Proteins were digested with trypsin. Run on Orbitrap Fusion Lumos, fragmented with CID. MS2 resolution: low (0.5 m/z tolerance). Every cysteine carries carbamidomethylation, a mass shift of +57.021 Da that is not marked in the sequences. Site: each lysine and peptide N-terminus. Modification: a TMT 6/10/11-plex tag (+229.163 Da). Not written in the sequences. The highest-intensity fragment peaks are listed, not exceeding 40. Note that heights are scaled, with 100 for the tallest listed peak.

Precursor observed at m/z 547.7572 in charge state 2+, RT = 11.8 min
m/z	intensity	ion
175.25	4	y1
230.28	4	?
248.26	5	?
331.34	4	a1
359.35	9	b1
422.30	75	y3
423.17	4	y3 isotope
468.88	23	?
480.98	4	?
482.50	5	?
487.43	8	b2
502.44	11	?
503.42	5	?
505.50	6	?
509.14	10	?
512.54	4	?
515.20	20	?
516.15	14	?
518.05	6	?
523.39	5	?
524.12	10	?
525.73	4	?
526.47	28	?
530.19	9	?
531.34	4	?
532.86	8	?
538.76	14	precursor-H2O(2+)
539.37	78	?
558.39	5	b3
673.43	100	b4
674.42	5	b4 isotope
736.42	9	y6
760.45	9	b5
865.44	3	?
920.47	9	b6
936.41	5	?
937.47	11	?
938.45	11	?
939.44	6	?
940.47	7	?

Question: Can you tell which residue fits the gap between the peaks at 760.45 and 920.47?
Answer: The two peaks differ by 160.02; this matches cysteine (C) with carbamidomethylation, residue mass 160.03.

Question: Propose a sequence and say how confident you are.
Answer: EQADSCR 98%